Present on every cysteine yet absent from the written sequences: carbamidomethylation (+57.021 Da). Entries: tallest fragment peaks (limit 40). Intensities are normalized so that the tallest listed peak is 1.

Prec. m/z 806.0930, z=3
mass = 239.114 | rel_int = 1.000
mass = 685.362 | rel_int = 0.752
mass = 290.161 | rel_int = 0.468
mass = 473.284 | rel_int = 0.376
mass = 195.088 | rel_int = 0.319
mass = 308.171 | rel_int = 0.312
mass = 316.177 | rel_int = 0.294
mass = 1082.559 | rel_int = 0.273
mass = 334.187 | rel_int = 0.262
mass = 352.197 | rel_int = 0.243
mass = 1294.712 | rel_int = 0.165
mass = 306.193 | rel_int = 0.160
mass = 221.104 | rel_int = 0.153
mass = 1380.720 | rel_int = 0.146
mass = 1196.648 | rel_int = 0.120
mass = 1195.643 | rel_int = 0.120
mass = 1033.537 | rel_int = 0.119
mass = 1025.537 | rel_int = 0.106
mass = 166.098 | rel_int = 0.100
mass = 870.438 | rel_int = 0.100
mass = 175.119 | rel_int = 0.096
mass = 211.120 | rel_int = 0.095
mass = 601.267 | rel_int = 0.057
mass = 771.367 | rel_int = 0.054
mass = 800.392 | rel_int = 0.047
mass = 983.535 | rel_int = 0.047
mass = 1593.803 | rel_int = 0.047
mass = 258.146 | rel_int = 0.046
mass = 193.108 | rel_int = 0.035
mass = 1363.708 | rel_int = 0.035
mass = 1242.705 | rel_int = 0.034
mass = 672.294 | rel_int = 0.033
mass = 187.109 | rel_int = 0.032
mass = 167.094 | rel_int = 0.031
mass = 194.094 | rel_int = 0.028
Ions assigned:
- 175.119: y1
- 473.284: y5
- 685.362: y7
- 800.392: y8
- 1025.537: y10
- 1082.559: y11
- 1195.643: y12
- 1294.712: y13
- 239.114: b2
- 352.197: b3
- 221.104: b2-H2O
- 334.187: b3-H2O
- 211.120: a2
- 672.294: internal PPYNEA
- 1196.648: y12 isotope
Top hit: HTIPPYNEAVVLGPKDPDGVAAR, probability 0.90
PTMs: none
Precursor error: +1.0 ppm
Bonds covered: 10 of 22
Protein: Coenzyme F420-0:L-glutamate ligase (NMQ05_08385, A0ACD4BAV2)
Location: 149-171
Observed mass: 2415.257 Da
Order taken from the database: H1-T2, P4-V10, P14-K15, P17-D18, G19-A22

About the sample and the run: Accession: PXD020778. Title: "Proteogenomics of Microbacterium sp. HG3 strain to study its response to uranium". Sample source (organism): Microbacterium sp. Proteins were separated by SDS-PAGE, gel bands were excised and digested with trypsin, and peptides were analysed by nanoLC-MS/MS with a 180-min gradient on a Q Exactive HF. Sample details: strain: HG3. Proteins were proteolysed with trypsin. Instrument | Q Exactive HF.